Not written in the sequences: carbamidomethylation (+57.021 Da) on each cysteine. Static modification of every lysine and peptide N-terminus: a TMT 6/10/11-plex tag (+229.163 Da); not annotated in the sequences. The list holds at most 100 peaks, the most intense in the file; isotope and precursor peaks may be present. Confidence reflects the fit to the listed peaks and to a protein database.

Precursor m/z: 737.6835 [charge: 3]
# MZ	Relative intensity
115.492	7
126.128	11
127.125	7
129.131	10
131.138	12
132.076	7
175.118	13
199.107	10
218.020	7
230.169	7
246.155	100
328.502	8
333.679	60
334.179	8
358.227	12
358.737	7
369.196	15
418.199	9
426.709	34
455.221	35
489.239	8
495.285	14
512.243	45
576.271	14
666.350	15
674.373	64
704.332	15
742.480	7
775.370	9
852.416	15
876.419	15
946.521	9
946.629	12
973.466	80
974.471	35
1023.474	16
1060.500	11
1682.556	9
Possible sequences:
#1 QHGNADGNQSPTASQAGDAR, near certain
Modified residues: only the fixed ones
Molecular formula: C84[13C]4H140N31[15N]O35
Error: +1.1 ppm
Bonds covered: 16 of 19
Protein match: Uncharacterized protein (CHLRE_01g025400v5, A0A2K3E6E5)
Position in protein: 1556-1575
Organism: Chlamydomonas reinhardtii
Observed mass: 2210.029 Da
Fragment assignments: y1 +R (175.12) | y2 +A (246.16) | y4 +GD (418.20) | y5 +A (489.24) | y7 +SQ (704.33) | y8 +A (775.37) | y9 +T (876.42) | y10 +P (973.47) | y11 +S (1060.50) | b1 +Q (358.23) | b2 +H (495.29) | b4 +GN (666.35) | b4(2+) (333.68) | b5(2+) +A (369.20) | b6 +D (852.42) | b6(2+) (426.71) | b7(2+) +G (455.22) | b8 +N (1023.47) | b8(2+) (512.24) | b9(2+) +Q (576.27) | PT internal (199.11) | whole tag (230.17) | tag reporter (126.13) | tag reporter (127.13) | tag reporter (129.13) | tag reporter (131.14) | b4(2+) iso1 (334.18) | y10 iso1 (974.47)

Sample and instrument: Sample species: Chlamydomonas reinhardtii. Experimental condition: method: TMT 6-plex, Q Exactive Plus. Protease for the digest: trypsin. Fragmentation technique: HCD.